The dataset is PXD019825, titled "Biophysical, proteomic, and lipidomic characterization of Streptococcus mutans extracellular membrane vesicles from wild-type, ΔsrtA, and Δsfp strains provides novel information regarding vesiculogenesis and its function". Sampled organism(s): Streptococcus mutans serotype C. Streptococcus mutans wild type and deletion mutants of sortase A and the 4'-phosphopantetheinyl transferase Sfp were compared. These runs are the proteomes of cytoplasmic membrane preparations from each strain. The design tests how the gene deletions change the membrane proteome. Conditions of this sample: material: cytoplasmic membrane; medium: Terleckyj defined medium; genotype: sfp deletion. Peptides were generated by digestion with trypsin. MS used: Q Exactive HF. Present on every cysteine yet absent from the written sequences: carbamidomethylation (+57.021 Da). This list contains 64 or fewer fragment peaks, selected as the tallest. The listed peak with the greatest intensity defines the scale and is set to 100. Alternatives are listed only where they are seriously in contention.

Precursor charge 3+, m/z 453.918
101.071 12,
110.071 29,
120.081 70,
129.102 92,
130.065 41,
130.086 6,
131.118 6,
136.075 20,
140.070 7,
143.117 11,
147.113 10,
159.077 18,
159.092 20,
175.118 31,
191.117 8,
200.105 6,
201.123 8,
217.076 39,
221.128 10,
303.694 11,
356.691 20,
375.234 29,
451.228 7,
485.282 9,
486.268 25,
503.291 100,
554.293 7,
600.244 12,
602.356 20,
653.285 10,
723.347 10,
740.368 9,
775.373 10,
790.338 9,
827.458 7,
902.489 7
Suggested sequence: KTVENWVQSIR (tentative, 60%) or ETVKNWVQSIR (tentative, 40%)
Interpreted peaks for the leading candidate: 101.071 -> immonium Q | 159.092 -> immonium W | 175.118 -> y_1 | 375.234 -> y_3 | 485.282 -> y_4-H2O | 486.268 -> y_4-NH3 | 503.291 -> y_4 | 554.293 -> b_5-H2O | 602.356 -> y_5 | 740.368 -> b_6-H2O | 902.489 -> y_7